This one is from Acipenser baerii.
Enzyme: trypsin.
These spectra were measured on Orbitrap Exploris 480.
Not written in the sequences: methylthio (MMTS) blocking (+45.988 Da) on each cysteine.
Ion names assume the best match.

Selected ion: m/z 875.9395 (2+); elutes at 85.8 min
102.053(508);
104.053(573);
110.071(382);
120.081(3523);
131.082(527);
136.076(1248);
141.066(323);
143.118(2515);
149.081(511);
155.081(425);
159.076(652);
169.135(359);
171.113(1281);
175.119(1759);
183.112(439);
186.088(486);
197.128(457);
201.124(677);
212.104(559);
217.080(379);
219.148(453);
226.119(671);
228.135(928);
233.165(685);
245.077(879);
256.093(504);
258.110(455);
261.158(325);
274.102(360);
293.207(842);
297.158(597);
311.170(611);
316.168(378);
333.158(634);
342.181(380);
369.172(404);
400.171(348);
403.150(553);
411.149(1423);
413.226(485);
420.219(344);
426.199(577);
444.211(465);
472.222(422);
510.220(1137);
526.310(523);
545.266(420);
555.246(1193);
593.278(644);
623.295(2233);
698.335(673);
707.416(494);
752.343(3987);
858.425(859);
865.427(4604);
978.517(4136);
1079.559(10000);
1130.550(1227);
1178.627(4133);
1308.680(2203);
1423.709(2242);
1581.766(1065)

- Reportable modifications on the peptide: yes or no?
  None to report.

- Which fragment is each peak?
  175.119: y1
411.149: y3
510.220: y4
623.295: y5
752.343: y6
865.427: y7
978.517: y8
1079.559: y9
1178.627: y10
171.113: b2
228.135: b3
444.211: b5
311.170: b4-H2O
426.199: b5-H2O
555.246: b6-H2O
143.118: a2
131.082: GT-CO internal
141.066: GT-H2O internal
159.076: GT internal
183.112: VT-H2O internal
201.124: VT internal
217.080: TD internal
245.077: DE internal
256.093: GTD-H2O internal
274.102: GTD internal
403.150: GTDE internal

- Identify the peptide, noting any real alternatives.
  * GLGTDEVTLIELVCSR | high, 99%

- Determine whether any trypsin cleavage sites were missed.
  It has none.

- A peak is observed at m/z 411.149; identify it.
  The peak at m/z 411.149 is assigned to y3, which represents the last 3 residues (CSR), charge 1+.

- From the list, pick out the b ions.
  b2, b3 and b5.

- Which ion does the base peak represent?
  m/z 1079.559 represents y9, namely the last 9 residues (TLIELVCSR), charge 1+.